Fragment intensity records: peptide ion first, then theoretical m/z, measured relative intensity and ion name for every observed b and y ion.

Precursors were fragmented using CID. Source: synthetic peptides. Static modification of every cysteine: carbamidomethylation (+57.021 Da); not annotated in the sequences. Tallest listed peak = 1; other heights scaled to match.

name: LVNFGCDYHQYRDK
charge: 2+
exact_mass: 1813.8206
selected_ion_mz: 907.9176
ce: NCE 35
mz, Height, annotation
262.140, 0.01, y2
327.203, 0.12, b3
418.241, 0.05, y3
474.271, 0.09, b4
505.246, 0.04, y7^2+
531.293, 0.04, b5
553.740, 0.05, b9^2+
581.304, 0.35, y4
642.775, 0.04, y9^2+
671.286, 0.15, y10^2+
691.323, 0.12, b6
709.363, 0.40, y5
744.820, 0.30, y11^2+
777.351, 0.21, b12^2+
801.841, 0.83, y12^2+
806.350, 0.33, b7
834.865, 0.59, b13^2+
846.422, 0.38, y6
851.376, 0.22, y13^2+
1009.485, 1.00, y7
1106.472, 0.32, b9
1124.512, 0.12, y8
1234.531, 0.32, b10
1284.543, 0.12, y9
1341.564, 0.28, y10
1397.594, 0.06, b11
1488.632, 0.09, y11
1553.695, 0.02, b12
1602.675, 0.06, y12

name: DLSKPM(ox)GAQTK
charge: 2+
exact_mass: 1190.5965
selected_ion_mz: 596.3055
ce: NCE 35
mz, Height, annotation
229.118, 0.04, b2
248.160, 0.03, y2
316.150, 0.06, b3
374.687, 0.04, y7^2+
438.734, 0.16, y8^2+
444.245, 0.01, b4
482.250, 0.36, y9^2+
504.278, 0.04, y5
523.253, 0.03, b10^2+
538.792, 0.42, y10^2+
651.313, 0.01, y6
688.333, 0.01, b6
748.366, 1.00, y7
816.392, 0.01, b8
876.461, 0.04, y8
944.451, 0.04, b9
963.493, 0.10, y9
1045.498, 0.04, b10

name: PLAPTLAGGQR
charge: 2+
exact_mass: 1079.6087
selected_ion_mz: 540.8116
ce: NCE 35
mz, Height, annotation
175.119, 0.02, y1
211.144, 0.22, b2
282.181, 0.33, b3
351.698, 0.01, y7^2+
360.199, 0.02, y3
400.225, 0.12, y8^2+
417.220, 0.10, y4
435.743, 0.29, y9^2+
480.282, 0.02, b5
488.258, 0.14, y5
593.366, 0.05, b6
601.342, 0.05, y6
664.403, 0.05, b7
702.389, 0.05, y7
799.442, 1.00, y8
870.479, 0.43, y9
906.504, 0.02, b10
983.563, 0.04, y10

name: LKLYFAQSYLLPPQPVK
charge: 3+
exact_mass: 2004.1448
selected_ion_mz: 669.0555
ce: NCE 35
mz, Height, annotation
242.186, 0.07, b2
246.181, 0.04, y2
259.670, 0.04, b4^2+
284.676, 0.04, y5^2+
333.205, 1.00, b5^2+
343.234, 0.25, y3
355.270, 0.07, b3
389.745, 0.27, y7^2+
432.753, 0.05, b7^2+
446.287, 0.09, y8^2+
471.293, 0.11, y4
476.269, 0.09, b8^2+
518.334, 0.16, b4
527.818, 0.04, y9^2+
557.800, 0.12, b9^2+
568.345, 0.38, y5
571.334, 0.11, y10^2+
614.342, 0.88, b10^2+
635.364, 0.14, y11^2+
665.398, 0.18, y6
719.411, 0.27, b12^2+
736.439, 0.09, b6
744.417, 0.18, y13^2+
767.937, 0.04, b13^2+
778.482, 0.91, y7
831.966, 0.29, b14^2+
864.498, 0.14, b7
880.493, 0.04, b15^2+
882.490, 0.11, y15^2+
891.566, 0.30, y8
930.027, 0.48, b16^2+
951.530, 0.11, b8
1054.630, 0.04, y9
1114.593, 0.12, b9
1141.662, 0.04, y10
1227.677, 0.14, b10
1340.757, 0.25, y12

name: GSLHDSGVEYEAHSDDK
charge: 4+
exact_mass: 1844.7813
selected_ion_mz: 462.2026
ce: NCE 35
mz, Height, annotation
201.091, 0.02, y5^3+
262.140, 0.11, y2
322.138, 0.02, y8^3+
327.646, 0.02, b7^2+
336.651, 0.08, y6^2+
365.153, 0.05, y9^3+
377.167, 0.16, y3
395.204, 0.01, b4
398.175, 0.12, y10^3+
401.172, 0.05, y7^2+
417.183, 0.02, y11^3+
441.701, 0.14, b9^2+
446.193, 0.02, y12^3+
482.704, 0.24, y8^2+
523.233, 0.05, b10^2+
528.890, 0.09, b15^3+
530.222, 0.04, y14^3+
547.225, 1.00, y9^2+
567.917, 0.43, y15^3+
587.754, 0.03, b11^2+
596.759, 0.05, y10^2+
597.263, 0.06, b6
623.273, 0.01, b12^2+
625.270, 0.05, y11^2+
654.284, 0.10, b7
672.295, 0.01, y6
735.318, 0.02, b14^2+
753.353, 0.08, b8
882.395, 0.01, b9

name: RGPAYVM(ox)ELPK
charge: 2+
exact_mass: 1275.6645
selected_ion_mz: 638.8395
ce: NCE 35
mz, Height, annotation
244.166, 0.40, y2
311.183, 0.01, b3
357.250, 0.12, y3
382.220, 0.02, b4
396.197, 0.03, b7^2+
460.718, 0.05, b8^2+
486.292, 0.02, y4
517.260, 0.08, b9^2+
545.283, 0.08, b5
644.352, 0.07, b6
732.396, 0.01, y6
791.387, 0.03, b7
920.429, 0.32, b8
966.496, 0.08, y8
1033.514, 1.00, b9
1120.571, 0.03, y10

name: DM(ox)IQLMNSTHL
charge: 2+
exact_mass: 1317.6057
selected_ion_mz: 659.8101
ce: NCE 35
mz, Height, annotation
263.070, 0.17, b2
269.161, 0.05, y2
286.145, 0.05, y5^2+
351.666, 0.02, y6^2+
370.208, 0.05, y3
376.154, 0.53, b3
408.208, 0.06, y7^2+
457.241, 0.17, y4
472.237, 0.06, y8^2+
504.212, 0.13, b4
528.779, 1.00, y9^2+
571.283, 0.35, y5
594.263, 0.41, b10^2+
602.297, 0.19, y10^2+
617.296, 0.28, b5
702.324, 0.34, y6
748.337, 0.17, b6
815.408, 0.34, y7
862.380, 0.07, b7
943.467, 0.29, y8
949.412, 0.03, b8
1050.459, 0.02, b9
1056.551, 0.19, y9
1187.518, 0.01, b10

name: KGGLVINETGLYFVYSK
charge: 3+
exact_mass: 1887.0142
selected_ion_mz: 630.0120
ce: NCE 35
mz, Height, annotation
228.152, 0.23, b5^2+
234.145, 0.10, y2
397.208, 0.42, y3
403.708, 0.26, y6^2+
406.237, 0.06, b8^2+
455.298, 0.16, b5
456.761, 0.35, b9^2+
460.250, 0.10, y7^2+
485.272, 0.13, b10^2+
488.761, 0.06, y8^2+
496.277, 0.35, y4
539.284, 0.19, y9^2+
541.814, 0.65, b11^2+
568.382, 0.19, b6
603.806, 0.16, y10^2+
623.346, 0.19, b12^2+
643.345, 0.84, y5
660.827, 0.03, y11^2+
682.425, 0.13, b7
696.880, 0.29, b13^2+
717.369, 0.06, y12^2+
746.414, 0.68, b14^2+
766.903, 0.06, y13^2+
806.408, 1.00, y6
811.467, 0.16, b8
823.445, 0.23, y14^2+
827.946, 0.39, b15^2+
871.462, 0.35, b16^2+
880.467, 0.10, y16^2+
912.515, 0.10, b9
919.492, 0.16, y7
969.536, 0.19, b10
976.514, 0.39, y8
1077.562, 0.06, y9
1082.620, 0.16, b11

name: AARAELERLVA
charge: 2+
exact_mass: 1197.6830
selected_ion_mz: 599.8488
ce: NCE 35
mz, Height, annotation
299.183, 0.10, b3
370.220, 0.03, b4
371.198, 0.03, b7^2+
415.243, 0.10, y7^2+
449.249, 0.62, b8^2+
458.309, 0.24, y4
499.262, 0.31, b5
505.791, 0.31, b9^2+
528.812, 0.10, y9^2+
555.325, 0.41, b10^2+
564.330, 1.00, y10^2+
587.351, 0.03, y5
612.346, 0.10, b6
700.435, 0.31, y6
741.389, 0.31, b7
829.478, 0.10, y7
900.515, 0.34, y8

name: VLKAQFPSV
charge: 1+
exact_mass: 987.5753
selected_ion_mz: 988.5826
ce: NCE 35
mz, Height, annotation
302.171, 0.04, y3
341.255, 0.01, b3
412.292, 0.03, b4
449.239, 0.04, y4
540.350, 0.10, b5
577.298, 0.02, y5
648.335, 0.03, y6
687.419, 1.00, b6
776.430, 0.12, y7
784.472, 0.05, b7
871.504, 0.06, b8
889.514, 0.03, y8